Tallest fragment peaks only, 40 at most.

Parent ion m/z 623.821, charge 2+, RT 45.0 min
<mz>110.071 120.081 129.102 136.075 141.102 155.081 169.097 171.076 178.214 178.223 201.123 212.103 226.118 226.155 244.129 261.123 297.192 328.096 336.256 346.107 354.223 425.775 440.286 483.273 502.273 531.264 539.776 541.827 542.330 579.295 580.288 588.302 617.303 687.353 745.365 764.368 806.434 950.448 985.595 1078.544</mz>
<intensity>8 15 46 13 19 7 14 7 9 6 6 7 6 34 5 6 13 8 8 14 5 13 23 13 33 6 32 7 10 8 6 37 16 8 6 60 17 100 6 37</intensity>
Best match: APKWFDGQRAA (prob. 0.99)
PTMs: none | Chemical formula: C57H83N17O15 | Explained intensity: 64% | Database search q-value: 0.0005 | Measured neutral mass: 1245.627 Da | Stretches of unproven order: G7-A10
Fragment ions: {"502.273": "y5", "617.303": "y6", "764.368": "y7", "950.448": "y8", "1078.544": "y9", "539.776": "y9^2", "588.302": "y10^2", "169.097": "b2", "297.192": "b3", "483.273": "b4", "745.365": "b6", "579.295": "b10^2", "531.264": "y9-NH3^2", "141.102": "a2", "226.155": "int(PK)", "120.081": "Imm-F"}

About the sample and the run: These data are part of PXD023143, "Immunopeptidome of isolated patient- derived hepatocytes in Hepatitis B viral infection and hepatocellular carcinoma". Source organism: Homo sapiens. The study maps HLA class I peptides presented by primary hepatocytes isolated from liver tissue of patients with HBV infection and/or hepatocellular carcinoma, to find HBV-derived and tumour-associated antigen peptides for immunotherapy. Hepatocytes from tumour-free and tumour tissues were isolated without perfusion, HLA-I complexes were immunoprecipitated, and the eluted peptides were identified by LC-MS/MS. The sample: extract: HLA-I bound peptides (immunoprecipitation). Enzyme field: none; sample not digested. Peptides were fragmented with HCD and the spectra were recorded on Orbitrap Fusion Lumos.